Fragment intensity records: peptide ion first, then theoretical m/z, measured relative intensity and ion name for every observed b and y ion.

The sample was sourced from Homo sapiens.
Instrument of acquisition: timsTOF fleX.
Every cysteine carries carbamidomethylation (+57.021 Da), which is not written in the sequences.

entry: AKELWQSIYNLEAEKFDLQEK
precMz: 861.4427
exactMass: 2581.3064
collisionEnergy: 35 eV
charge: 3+
mz_values: [442.266, 517.298, 560.295, 628.345, 632.325, 756.404, 779.393, 813.904, 843.436, 870.446, 913.962, 956.520, 977.991, 1033.515, 1036.531, 1071.031, 1107.568, 1192.094, 1236.611, 1349.695]
intensity_values: [36, 59, 44, 86, 47, 42, 54, 21, 56, 43, 100, 21, 83, 53, 56, 9, 45, 83, 52, 29]
ann: ["b4+", "y4+", "b9++", "b5+", "y5+", "b6+", "y6+", "y13++", "b7+", "y14++", "y15++", "b8+", "y16++", "b17++", "y8+", "y17++", "y9+", "y19++", "y10+", "y11+"]

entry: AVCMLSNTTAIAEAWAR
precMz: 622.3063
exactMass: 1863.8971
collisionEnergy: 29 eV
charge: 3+
mz_values: [331.143, 408.722, 432.235, 444.240, 462.184, 503.272, 575.268, 632.315, 662.300, 703.352, 776.343, 816.436, 877.391, 887.473, 988.521, 1049.475, 1162.559, 1290.644]
intensity_values: [8, 28, 7, 37, 28, 51, 18, 44, 23, 100, 4, 32, 16, 33, 21, 10, 14, 21]
ann: ["b3+", "y7++", "y3+", "y8++", "b4+", "y4+", "b5+", "y5+", "b6+", "y6+", "b7+", "y7+", "b8+", "y8+", "y9+", "b10+", "b11+", "y12+"]

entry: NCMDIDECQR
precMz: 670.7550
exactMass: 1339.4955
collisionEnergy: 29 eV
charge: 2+
mz_values: [275.081, 406.121, 463.208, 521.148, 592.251, 634.232, 707.278, 749.259, 820.362, 935.389, 1066.429]
intensity_values: [83, 70, 37, 79, 63, 39, 96, 42, 100, 89, 58]
ann: ["b2+", "b3+", "y3+", "b4+", "y4+", "b5+", "y5+", "b6+", "y6+", "y7+", "y8+"]

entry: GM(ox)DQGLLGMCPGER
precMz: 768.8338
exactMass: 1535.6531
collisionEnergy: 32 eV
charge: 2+
mz_values: [304.162, 320.091, 448.150, 458.236, 505.171, 618.255, 618.266, 731.339, 749.307, 788.361, 806.328, 919.401, 919.412, 1032.496, 1079.432, 1089.518, 1332.604]
intensity_values: [28, 54, 48, 66, 71, 60, 89, 24, 62, 43, 100, 97, 51, 42, 39, 63, 18]
ann: ["y2+", "b3+", "b4+", "y4+", "b5+", "b6+", "y5+", "b7+", "y6+", "b8+", "y7+", "b9+", "y8+", "y9+", "b10+", "y10+", "y12+"]

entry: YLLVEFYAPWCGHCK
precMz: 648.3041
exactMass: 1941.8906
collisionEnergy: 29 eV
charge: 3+
mz_values: [277.155, 501.224, 508.215, 661.254, 663.281, 727.803, 765.418, 777.337, 833.879, 890.421, 944.387, 999.519, 1015.424, 1178.487, 1325.555]
intensity_values: [48, 25, 72, 59, 86, 56, 47, 58, 100, 65, 64, 22, 12, 73, 51]
ann: ["b2+", "y4+", "y8++", "y5+", "y10++", "y11++", "b6+", "y12++", "y13++", "y14++", "y7+", "b8+", "y8+", "y9+", "y10+"]

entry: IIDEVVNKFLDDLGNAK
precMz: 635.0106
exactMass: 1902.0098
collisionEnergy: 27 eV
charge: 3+
mz_values: [342.202, 502.298, 529.798, 570.313, 617.325, 617.825, 667.359, 701.367, 732.352, 781.415, 838.928, 845.436, 895.470, 1058.588, 1120.600]
intensity_values: [89, 47, 95, 75, 87, 92, 100, 54, 64, 28, 95, 53, 11, 64, 51]
ann: ["b3+", "y5+", "b9++", "b5+", "y6+", "y11++", "y12++", "b12++", "y7+", "y14++", "y15++", "y8+", "y16++", "b9+", "y10+"]